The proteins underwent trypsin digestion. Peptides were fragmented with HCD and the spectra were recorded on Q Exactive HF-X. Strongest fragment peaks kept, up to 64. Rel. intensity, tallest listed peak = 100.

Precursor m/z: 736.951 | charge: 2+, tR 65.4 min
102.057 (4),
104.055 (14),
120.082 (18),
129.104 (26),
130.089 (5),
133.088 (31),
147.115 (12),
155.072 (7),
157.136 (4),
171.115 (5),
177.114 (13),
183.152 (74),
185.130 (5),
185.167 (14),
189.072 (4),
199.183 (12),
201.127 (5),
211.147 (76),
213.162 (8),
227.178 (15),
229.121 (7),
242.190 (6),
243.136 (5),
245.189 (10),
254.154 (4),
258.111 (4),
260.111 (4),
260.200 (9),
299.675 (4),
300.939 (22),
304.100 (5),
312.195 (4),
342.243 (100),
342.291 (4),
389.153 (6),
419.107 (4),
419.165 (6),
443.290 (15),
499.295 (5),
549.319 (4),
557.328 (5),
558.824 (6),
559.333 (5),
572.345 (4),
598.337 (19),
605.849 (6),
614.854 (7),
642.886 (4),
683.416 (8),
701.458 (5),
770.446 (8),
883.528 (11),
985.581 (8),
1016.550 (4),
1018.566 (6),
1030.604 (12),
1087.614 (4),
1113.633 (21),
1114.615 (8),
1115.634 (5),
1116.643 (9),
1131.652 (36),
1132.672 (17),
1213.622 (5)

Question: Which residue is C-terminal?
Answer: Leucine or isoleucine, symbol L/I.

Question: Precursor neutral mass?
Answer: Take the m/z, subtract 1.00728, multiply what remains by 2, and you get 1471.887 Da.

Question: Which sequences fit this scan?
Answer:
#1 LKEQLASLFTPIL 99%

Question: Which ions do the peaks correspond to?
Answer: 342.24 y_3, 1131.65 b_10, 1113.63 b_10-H2O, 120.08 immonium F, 227.18 y_2-H2O, 443.29 y_4, 1030.60 b_9, 883.53 b_8, 245.19 y_2, 1114.62 b_10-NH3, 770.45 b_7, 683.42 b_6, 614.85 b_11 2+, 605.85 b_11-H2O 2+, 242.19 b_2, 499.30 b_4, 557.33 b_10-H2O 2+, 312.20 int. TPI, 102.06 immonium E, 572.35 y_5-H2O

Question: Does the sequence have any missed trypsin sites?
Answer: Missed sites: 1, after K2.

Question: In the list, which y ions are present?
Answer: y2, y3 and y4.

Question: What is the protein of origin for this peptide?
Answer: Cardiolipin synthase (cls, A0AAW8R6A7, Carnobacterium divergens), residues 493 to 505.